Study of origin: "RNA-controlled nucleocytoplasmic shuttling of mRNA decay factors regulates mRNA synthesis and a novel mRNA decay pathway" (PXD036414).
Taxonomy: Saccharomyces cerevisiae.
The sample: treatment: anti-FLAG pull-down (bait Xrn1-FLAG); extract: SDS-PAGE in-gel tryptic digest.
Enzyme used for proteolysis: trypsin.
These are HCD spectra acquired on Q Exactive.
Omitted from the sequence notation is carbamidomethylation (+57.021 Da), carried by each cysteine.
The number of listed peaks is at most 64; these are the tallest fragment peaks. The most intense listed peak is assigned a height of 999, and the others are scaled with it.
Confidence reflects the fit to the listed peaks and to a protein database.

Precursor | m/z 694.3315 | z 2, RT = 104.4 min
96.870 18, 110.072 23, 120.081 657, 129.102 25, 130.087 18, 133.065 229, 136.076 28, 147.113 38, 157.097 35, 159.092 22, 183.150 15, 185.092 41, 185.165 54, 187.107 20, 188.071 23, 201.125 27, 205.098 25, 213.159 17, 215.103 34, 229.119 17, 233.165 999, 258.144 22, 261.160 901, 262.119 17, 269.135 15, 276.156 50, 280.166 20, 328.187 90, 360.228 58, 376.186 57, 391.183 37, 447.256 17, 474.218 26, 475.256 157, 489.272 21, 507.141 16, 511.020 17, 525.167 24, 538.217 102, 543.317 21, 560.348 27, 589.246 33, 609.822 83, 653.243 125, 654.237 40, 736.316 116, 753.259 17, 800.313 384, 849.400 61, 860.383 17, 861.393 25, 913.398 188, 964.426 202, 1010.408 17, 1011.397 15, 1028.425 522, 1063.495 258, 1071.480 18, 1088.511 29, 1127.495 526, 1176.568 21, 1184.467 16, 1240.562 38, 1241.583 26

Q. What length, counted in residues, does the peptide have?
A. 11 residues long.

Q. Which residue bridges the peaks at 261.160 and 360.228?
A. With a residue mass of 99.068, valine (V) matches the gap of 99.068.

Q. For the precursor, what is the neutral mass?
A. With 1.00728 as the proton mass, (m/z − 1.00728) × 2 = 1386.648 Da.

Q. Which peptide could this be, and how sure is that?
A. FLVDIFDM[Oxidation]DEK, fairly confident

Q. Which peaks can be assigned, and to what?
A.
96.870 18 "none", 110.072 23 "none", 120.081 657 "F immonium", 129.102 25 "y1-18", 130.087 18 "y1-17", 133.065 229 "none", 136.076 28 "none", 147.113 38 "y1", 157.097 35 "none", 159.092 22 "none", 183.150 15 "none", 185.092 41 "none", 185.165 54 "int(LV-28)", 187.107 20 "int(VD-28)", 188.071 23 "none", 201.125 27 "int(DI-28)", 205.098 25 "none", 213.159 17 "int(LV)", 215.103 34 "int(VD)", 229.119 17 "int(DI)", 233.165 999 "a2", 258.144 22 "y2-18", 261.160 901 "b2", 262.119 17 "none", 269.135 15 "none", 276.156 50 "y2", 280.166 20 "none", 328.187 90 "int(LVD)", 360.228 58 "b3", 376.186 57 "int(DIF)", 391.183 37 "y3", 447.256 17 "none", 474.218 26 "y4-64", 475.256 157 "b4", 489.272 21 "none", 507.141 16 "int(DM[Oxidation]DE)", 511.020 17 "none", 525.167 24 "int(FDM[Oxidation]D)", 538.217 102 "y4", 543.317 21 "none", 560.348 27 "none", 589.246 33 "y5-64", 609.822 83 "none", 653.243 125 "y5", 654.237 40 "none", 736.316 116 "y6-64", 753.259 17 "none", 800.313 384 "y6", 849.400 61 "y7-64", 860.383 17 "none", 861.393 25 "none", 913.398 188 "y7", 964.426 202 "y8-64", 1010.408 17 "y8-18", 1011.397 15 "y8-17", 1028.425 522 "y8", 1063.495 258 "y9-64", 1071.480 18 "none", 1088.511 29 "none", 1127.495 526 "y9", 1176.568 21 "none", 1184.467 16 "none", 1240.562 38 "none", 1241.583 26 "none"